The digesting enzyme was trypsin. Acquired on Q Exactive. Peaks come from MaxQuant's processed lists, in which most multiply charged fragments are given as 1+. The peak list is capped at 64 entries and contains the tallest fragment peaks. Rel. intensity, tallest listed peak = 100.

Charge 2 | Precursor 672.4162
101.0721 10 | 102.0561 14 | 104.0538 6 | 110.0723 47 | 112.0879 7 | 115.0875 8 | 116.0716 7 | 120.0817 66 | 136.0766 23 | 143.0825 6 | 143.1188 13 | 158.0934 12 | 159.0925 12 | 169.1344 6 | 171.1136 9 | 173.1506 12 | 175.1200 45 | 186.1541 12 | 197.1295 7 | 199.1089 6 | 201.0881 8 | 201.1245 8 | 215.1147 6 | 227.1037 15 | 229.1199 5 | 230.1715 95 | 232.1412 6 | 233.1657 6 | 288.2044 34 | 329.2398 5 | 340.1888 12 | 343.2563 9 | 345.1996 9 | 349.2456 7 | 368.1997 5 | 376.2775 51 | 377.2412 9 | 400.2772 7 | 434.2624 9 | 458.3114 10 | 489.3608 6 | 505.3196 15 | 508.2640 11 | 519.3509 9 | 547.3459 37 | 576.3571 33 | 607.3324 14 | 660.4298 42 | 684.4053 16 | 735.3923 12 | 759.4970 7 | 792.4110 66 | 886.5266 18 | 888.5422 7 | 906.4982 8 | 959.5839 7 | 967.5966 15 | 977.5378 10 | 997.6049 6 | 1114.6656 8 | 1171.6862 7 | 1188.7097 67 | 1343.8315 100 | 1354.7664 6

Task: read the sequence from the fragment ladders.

Precursor: m/z 672.4162; charge: 2+; neutral mass: 1342.818 Da.

From a start of water plus a proton (19.018), the y ions read from the C-terminal end:
y1 175.1200: +156.1022 = R
y2 232.1412: +57.0212 = G
y4 458.3114: +226.1702 = perhaps L/I + L/I
y6 684.4053: +226.0939 = maybe E + P; order not shown
y? 967.5966: +283.1913 = an unresolved gap
Mass difference, last y ion to MH+: 376.23 = F with the terminal +229.16

Reading the b ions from the N-terminus, with a proton (1.007) as the start:
b1 377.2412: +376.2339 = F with the terminal +229.16
b2 434.2624: +57.0212 = G
b3 547.3459: +113.0835 = L/I
b4 660.4298: +113.0839 = L/I
b6 886.5266: +226.0968 = maybe E + P; order not shown

That gives [TMT6plex]-FGLL(226.0968 Da)(226.1702 Da)GR; these steps do not settle the rest. I and L are not distinguished.

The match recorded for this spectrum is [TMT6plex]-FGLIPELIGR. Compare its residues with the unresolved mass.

Gap 226.0968 -> PE (226.095)
Gap 226.1702 -> LI (226.168)
Peptide mass: 1342.818 Da (calculated).

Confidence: 0.99
Peak assignments: [(102.0561, "imm. E"), (112.0879, "imm. R-NH3"), (120.0817, "imm. F"), (158.0934, "y1-NH3"), (175.1200, "y1"), (215.1147, "y2-NH3"), (230.1715, "tag ion"), (232.1412, "y2"), (340.1888, "IPE internal"), (349.2456, "a1"), (377.2412, "b1"), (434.2624, "b2"), (458.3114, "y4"), (519.3509, "a3"), (547.3459, "b3"), (660.4298, "b4"), (684.4053, "y6"), (886.5266, "b6"), (967.5966, "y9"), (1343.8315, "p")]